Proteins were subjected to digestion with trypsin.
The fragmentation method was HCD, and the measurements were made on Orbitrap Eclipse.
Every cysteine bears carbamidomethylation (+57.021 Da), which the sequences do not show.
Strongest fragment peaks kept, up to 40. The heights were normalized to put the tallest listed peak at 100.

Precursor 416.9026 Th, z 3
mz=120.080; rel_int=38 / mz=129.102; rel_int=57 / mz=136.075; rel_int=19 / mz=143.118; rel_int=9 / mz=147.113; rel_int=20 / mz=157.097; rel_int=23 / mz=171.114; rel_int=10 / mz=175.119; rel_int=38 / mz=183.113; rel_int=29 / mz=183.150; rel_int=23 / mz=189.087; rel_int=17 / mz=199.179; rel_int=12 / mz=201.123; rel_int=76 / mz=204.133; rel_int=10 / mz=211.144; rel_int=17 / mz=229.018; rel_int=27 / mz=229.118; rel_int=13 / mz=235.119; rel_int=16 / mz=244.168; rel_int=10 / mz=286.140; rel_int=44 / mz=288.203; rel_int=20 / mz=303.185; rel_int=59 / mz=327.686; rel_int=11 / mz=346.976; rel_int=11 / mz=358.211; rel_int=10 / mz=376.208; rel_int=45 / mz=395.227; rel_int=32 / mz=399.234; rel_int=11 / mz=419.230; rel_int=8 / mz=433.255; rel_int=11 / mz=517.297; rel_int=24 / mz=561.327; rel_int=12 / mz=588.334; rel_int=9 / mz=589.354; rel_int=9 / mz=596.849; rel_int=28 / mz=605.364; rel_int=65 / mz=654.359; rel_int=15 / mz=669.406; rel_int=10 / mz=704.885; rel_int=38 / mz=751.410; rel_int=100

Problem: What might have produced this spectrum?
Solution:
  VGDLLPHVSSPK 99%

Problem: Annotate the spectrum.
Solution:
m/z 751.410: y7
m/z 129.102: a2
m/z 376.208: y7(2+)
m/z 286.140: int. GDL
m/z 517.297: y5
m/z 157.097: b2
m/z 147.113: y1
m/z 654.359: y6
m/z 327.686: y6(2+)
m/z 244.168: y2

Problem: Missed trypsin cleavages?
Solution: There are none.

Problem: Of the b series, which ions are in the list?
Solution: b2.

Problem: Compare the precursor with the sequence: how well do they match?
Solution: Taking 416.9031 as the calculated m/z, the error equals -1.1 ppm.